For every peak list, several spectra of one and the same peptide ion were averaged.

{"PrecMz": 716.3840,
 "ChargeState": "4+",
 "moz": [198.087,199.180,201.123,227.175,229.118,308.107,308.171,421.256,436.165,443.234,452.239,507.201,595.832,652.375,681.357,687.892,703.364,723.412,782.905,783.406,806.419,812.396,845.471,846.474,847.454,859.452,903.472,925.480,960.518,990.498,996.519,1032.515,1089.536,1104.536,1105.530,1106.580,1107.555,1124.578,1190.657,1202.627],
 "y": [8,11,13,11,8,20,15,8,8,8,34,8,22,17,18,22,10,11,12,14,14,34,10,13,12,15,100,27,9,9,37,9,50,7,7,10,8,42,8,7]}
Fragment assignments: 199.180 is int II-28; 201.123 is int SI; 227.175 is int II; 229.118 is int IN[Deamidated]; 308.171 is b3; 421.256 is b4; 443.234 is y8-18^2; 452.239 is y8^2; 595.832 is b12^2; 652.375 is b13^2; 687.892 is b14^2; 723.412 is b15^2; 806.419 is y7; 903.472 is y8; 1032.515 is y9; 1089.536 is y10; 1190.657 is b12; 1202.627 is y11
Candidate peptides:
- GHIIN[Deamidated]KGEAIGVIAAQSIGEPGTQLTMR (0.90)
Modified residues: deamidation on N5
Share of listed intensity explained: 52%
Bonds covered: 11 of 27
From protein: DNA-directed RNA polymerase subunit beta' (rpoC, P0A8T7)
Location: 906-933

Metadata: The analysed material came from Escherichia coli. The spectra were recorded with HCD fragmentation.